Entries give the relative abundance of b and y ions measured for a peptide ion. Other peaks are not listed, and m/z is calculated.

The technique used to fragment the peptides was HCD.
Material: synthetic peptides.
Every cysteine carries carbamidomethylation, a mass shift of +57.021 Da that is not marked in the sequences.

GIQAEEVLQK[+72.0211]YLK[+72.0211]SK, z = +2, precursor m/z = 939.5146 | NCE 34
[147.113,28] y1+; [171.113,44] b2+; [234.145,66] y2+; [299.171,79] b3+; [370.208,26] b4+; [434.261,94] y3+; [499.251,12] b5+; [547.345,56] y4+; [628.294,20] b6+; [710.408,73] y5+;
[727.362,17] b7+; [910.524,72] y6+; [1038.583,62] y7+; [1151.667,100] y8+; [1250.735,45] y9+; [1379.778,42] y10+; [1508.821,29] y11+; [1579.858,30] y12+

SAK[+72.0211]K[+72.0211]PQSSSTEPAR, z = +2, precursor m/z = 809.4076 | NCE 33
[159.076,1] b2+; [175.119,2] y1+; [343.209,9] y3+; [359.193,28] b3+; [472.251,1] y4+; [530.257,4] y10++; [559.309,4] b4+; [573.299,1] y5+; [630.315,4] y11++; [656.361,1] b5+;
[660.331,2] y6+; [747.363,4] y7+; [784.420,1] b6+; [834.395,6] y8+; [962.454,3] y9+; [1059.506,100] y10+; [1259.623,11] y11+; [1459.739,1] y12+

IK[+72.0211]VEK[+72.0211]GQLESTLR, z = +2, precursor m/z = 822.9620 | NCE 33
[175.119,34] y1+; [288.203,4] y2+; [314.207,81] b2+; [389.251,4] y3+; [413.276,16] b3+; [476.283,29] y4+; [542.318,4] b4+; [605.325,12] y5+; [718.409,14] y6+; [846.468,9] y7+;
[903.489,64] y8+; [1103.605,41] y9+; [1232.648,81] y10+; [1331.717,100] y11+

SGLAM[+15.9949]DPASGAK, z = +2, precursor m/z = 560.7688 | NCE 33
[145.061,24] b2+; [147.113,46] y1+; [218.150,4] y2+; [258.145,28] b3+; [275.171,2] y3+; [329.182,2] b4+; [488.742,5] y10++; [530.293,5] y6+; [645.320,3] y7+; [846.366,11] b9+;
[863.393,100] y9+; [976.477,38] y10+

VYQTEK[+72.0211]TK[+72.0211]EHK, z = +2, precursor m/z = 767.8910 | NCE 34
[147.113,16] y1+; [263.139,34] b2+; [284.172,42] y2+; [391.198,22] b3+; [413.214,15] y3+; [522.272,5] y7++; [572.796,9] y8++; [613.330,31] y4+; [636.825,13] y9++; [714.378,60] y5+;
[718.357,16] y10++; [914.494,53] y6+; [1043.537,53] y7+; [1144.584,100] y8+; [1272.643,28] y9+

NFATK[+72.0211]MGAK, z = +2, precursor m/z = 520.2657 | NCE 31
[147.113,62] y1+; [218.150,7] y2+; [262.119,37] b2+; [275.171,24] y3+; [333.156,8] b3+; [354.191,7] y6++; [389.710,5] y7++; [406.212,23] y4+; [606.328,18] y5+; [707.376,41] y6+;
[778.413,100] y7+; [925.481,5] y8+

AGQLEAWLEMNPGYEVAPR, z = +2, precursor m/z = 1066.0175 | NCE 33
[175.119,90] y1+; [257.124,93] b3+; [272.172,30] y2+; [370.208,19] b4+; [570.288,31] b6+; [888.457,100] y8+; [1002.500,41] y9+; [1133.541,74] y10+; [1262.583,40] y11+; [1375.667,73] y12+;
[1561.747,60] y13+; [1632.784,43] y14+

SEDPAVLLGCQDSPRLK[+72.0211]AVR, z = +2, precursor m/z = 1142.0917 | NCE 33
[175.119,44] y1+; [217.082,8] b2+; [429.162,100] b4+; [500.199,16] b5+; [599.267,37] b6+; [712.351,55] b7+; [825.435,26] b8+